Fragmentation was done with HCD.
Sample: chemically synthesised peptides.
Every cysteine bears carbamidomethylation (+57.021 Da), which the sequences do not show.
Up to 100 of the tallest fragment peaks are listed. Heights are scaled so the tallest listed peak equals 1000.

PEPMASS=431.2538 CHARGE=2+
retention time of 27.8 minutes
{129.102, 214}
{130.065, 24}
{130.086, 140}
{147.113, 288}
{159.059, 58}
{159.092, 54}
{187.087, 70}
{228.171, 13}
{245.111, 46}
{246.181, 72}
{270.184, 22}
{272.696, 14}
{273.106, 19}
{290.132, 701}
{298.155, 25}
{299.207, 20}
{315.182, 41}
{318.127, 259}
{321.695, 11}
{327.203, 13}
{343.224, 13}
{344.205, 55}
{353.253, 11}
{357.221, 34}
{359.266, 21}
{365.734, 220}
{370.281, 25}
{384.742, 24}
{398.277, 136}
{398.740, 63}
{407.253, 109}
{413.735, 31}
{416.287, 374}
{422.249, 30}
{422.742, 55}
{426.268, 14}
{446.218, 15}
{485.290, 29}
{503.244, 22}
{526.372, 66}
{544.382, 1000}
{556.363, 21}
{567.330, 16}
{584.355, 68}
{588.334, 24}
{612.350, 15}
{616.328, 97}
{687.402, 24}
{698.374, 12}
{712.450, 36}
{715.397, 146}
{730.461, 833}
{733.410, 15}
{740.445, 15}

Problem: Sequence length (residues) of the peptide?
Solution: The peptide is 7 residues long.

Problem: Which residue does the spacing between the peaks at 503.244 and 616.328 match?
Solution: The spacing comes out at 113.084. That corresponds to leucine or isoleucine (L/I), residue mass 113.084.

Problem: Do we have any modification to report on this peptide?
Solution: No modification to report.

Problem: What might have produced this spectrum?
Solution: MWKGLVK (prob. 0.99)

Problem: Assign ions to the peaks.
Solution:
m/z 544.382: y5
m/z 730.461: y6
m/z 290.132: a2
m/z 416.287: y4
m/z 147.113: y1
m/z 318.127: b2
m/z 365.734: y6²⁺
m/z 129.102: y1-H2O
m/z 715.397: b6
m/z 130.086: y1-NH3
m/z 398.277: y4-H2O
m/z 616.328: b5
m/z 246.181: y2
m/z 422.742: precursor-NH3²⁺
m/z 159.092: immonium W
m/z 315.182: WK internal
m/z 357.221: y6-NH3²⁺
m/z 422.249: precursor-H2O²⁺
m/z 485.290: WKGL internal
m/z 588.334: a5
m/z 687.402: a6
m/z 503.244: b4
m/z 359.266: y3
m/z 299.207: KGL internal
m/z 446.218: b3
m/z 272.696: y5²⁺
m/z 228.171: y2-H2O
m/z 698.374: b6-NH3

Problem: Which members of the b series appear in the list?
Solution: b2, b3, b4, b5 and b6.